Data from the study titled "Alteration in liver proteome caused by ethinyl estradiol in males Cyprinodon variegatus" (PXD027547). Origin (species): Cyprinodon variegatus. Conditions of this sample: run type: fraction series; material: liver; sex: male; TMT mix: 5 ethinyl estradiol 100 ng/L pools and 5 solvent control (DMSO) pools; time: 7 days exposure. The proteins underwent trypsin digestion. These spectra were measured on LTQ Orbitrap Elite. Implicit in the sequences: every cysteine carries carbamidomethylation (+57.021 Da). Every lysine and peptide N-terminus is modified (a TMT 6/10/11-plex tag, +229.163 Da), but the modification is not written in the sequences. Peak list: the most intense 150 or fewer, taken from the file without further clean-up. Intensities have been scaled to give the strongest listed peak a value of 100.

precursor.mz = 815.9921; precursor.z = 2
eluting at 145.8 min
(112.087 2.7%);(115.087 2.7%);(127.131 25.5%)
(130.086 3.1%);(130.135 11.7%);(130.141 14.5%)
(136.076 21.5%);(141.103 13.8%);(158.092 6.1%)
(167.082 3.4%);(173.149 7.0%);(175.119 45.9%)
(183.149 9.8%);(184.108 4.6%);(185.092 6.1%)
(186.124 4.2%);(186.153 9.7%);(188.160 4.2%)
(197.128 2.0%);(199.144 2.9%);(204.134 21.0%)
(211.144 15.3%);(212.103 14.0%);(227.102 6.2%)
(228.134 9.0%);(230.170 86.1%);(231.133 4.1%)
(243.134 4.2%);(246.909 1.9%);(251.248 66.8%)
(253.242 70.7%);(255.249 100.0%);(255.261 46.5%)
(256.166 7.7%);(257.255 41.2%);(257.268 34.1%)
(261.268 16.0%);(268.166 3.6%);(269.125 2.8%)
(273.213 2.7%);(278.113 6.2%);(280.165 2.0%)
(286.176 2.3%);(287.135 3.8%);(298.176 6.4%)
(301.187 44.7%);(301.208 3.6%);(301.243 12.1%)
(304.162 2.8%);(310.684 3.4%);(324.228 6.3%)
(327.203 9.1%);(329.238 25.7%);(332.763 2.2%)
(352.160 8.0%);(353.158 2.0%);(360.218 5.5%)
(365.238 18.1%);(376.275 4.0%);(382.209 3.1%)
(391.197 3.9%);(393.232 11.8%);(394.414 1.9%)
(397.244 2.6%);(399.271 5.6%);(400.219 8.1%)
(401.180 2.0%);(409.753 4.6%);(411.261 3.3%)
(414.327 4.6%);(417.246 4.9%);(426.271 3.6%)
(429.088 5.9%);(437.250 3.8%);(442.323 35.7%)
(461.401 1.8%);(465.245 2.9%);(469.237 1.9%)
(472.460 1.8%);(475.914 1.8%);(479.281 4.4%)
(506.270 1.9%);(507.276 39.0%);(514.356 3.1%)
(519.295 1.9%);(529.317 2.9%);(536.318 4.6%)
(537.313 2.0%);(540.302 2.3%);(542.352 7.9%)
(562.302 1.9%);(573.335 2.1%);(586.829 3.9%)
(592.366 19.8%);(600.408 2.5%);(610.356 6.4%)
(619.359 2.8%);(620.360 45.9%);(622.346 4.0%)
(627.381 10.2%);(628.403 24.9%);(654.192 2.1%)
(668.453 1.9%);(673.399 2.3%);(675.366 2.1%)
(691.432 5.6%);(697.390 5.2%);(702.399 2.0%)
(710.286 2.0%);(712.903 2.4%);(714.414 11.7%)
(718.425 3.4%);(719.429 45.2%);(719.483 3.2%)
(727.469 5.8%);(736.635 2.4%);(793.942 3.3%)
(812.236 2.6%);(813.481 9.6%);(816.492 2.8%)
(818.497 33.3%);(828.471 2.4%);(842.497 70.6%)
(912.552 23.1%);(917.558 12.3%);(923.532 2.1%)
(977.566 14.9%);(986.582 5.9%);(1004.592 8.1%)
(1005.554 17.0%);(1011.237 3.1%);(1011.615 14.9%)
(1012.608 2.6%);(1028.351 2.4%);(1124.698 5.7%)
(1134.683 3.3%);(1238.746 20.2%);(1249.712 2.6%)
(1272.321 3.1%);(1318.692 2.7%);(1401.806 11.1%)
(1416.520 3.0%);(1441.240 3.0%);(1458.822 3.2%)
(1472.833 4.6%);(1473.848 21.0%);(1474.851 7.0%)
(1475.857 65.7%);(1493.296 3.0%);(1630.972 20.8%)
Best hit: YNLVVVSPILER - 99%
Monoisotopic mass: 1629.9657 Da
Precursor error: +2.4 ppm
Backbone bonds with an ion: 10 of 11
Source protein: Beta-ureidopropionase (A0A3Q2FY25)
Residues: 158-169
Measured neutral mass: 1629.970 Da
Ion assignments: 112.087: R-NH3 immonium; 127.131: reporter ion; 130.135: reporter ion; 130.141: reporter ion; 136.076: Y immonium; 158.092: y1-NH3; 175.119: y1; 230.170: cleaved tag; 268.166: int(VVS-H2O); 280.165: int(SPI-H2O); 286.176: int(VVS); 287.135: y2-NH3; 298.176: int(SPI); 304.162: y2; 324.228: int(PIL); 327.203: int(NLV); 365.238: a1; 393.232: b1; 397.244: int(VSPI); 400.219: y3-NH3; 411.261: int(SPIL); 417.246: y3; 426.271: int(NLVV); 479.281: a2; 507.276: b2; 592.366: a3; 610.356: y5-NH3; 620.360: b3; 627.381: y5; 691.432: a4; 697.390: y6-NH3; 702.399: b4-NH3; 714.414: y6; 719.429: b4; 813.481: y7; 818.497: b5; 912.552: y8; 917.558: b6; 986.582: b7-H2O; 1004.592: b7; 1011.615: y9; 1124.698: y10; 1238.746: y11; 1630.972: prec